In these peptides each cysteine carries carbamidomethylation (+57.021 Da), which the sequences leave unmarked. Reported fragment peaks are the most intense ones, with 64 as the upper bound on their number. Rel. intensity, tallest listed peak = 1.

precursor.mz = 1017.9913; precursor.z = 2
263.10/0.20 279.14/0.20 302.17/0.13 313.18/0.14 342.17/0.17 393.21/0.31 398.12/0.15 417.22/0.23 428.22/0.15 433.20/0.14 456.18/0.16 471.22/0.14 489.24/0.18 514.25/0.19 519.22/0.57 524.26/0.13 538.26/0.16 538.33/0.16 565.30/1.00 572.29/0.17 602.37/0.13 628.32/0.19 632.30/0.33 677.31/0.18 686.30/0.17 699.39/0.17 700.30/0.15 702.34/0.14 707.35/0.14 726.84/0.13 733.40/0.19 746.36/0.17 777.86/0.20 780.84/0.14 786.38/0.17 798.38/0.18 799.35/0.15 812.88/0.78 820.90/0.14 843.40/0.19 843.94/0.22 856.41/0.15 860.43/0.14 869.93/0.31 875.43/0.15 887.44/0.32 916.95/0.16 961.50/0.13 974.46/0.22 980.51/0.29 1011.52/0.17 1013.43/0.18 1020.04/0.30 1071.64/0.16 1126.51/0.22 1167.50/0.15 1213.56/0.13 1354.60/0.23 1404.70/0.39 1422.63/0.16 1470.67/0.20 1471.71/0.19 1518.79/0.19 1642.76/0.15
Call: GNAVANNQDELSSAVTALGGF
Confidence in the match: 0.65
Fragment assignments:
263.10/0.20(n/a) 279.14/0.20(n/a) 302.17/0.13(n/a) 313.18/0.14(n/a) 342.17/0.17(b4+) 393.21/0.31(y4+) 398.12/0.15(n/a) 417.22/0.23(n/a) 428.22/0.15(n/a) 433.20/0.14(n/a) 456.18/0.16(n/a) 471.22/0.14(n/a) 489.24/0.18(n/a) 514.25/0.19(n/a) 519.22/0.57(n/a) 524.26/0.13(n/a) 538.26/0.16(n/a) 538.33/0.16(n/a) 565.30/1.00(y6+) 572.29/0.17(n/a) 602.37/0.13(n/a) 628.32/0.19(n/a) 632.30/0.33(n/a) 677.31/0.18(n/a) 686.30/0.17(n/a) 699.39/0.17(n/a) 700.30/0.15(n/a) 702.34/0.14(n/a) 707.35/0.14(n/a) 726.84/0.13(n/a) 733.40/0.19(n/a) 746.36/0.17(n/a) 777.86/0.20(n/a) 780.84/0.14(n/a) 786.38/0.17(n/a) 798.38/0.18(n/a) 799.35/0.15(n/a) 812.88/0.78(n/a) 820.90/0.14(n/a) 843.40/0.19(n/a) 843.94/0.22(n/a) 856.41/0.15(n/a) 860.43/0.14(n/a) 869.93/0.31(n/a) 875.43/0.15(n/a) 887.44/0.32(n/a) 916.95/0.16(n/a) 961.50/0.13(n/a) 974.46/0.22(n/a) 980.51/0.29(n/a) 1011.52/0.17(n/a) 1013.43/0.18(b10+) 1020.04/0.30(n/a) 1071.64/0.16(n/a) 1126.51/0.22(b11+) 1167.50/0.15(n/a) 1213.56/0.13(b12+) 1354.60/0.23(b14-NH3+) 1404.70/0.39(n/a) 1422.63/0.16(n/a) 1470.67/0.20(b15+) 1471.71/0.19(n/a) 1518.79/0.19(n/a) 1642.76/0.15(b17+)

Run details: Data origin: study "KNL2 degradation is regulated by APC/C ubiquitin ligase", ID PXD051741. The sample was prepared from Arabidopsis thaliana. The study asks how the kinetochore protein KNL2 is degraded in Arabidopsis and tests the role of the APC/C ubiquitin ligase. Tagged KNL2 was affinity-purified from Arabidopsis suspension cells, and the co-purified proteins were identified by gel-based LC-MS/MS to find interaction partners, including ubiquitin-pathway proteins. Sample conditions: extract: IgG bead affinity purification, in-gel tryptic digest. Proteins were digested with trypsin. The instrument in this experiment was maXis.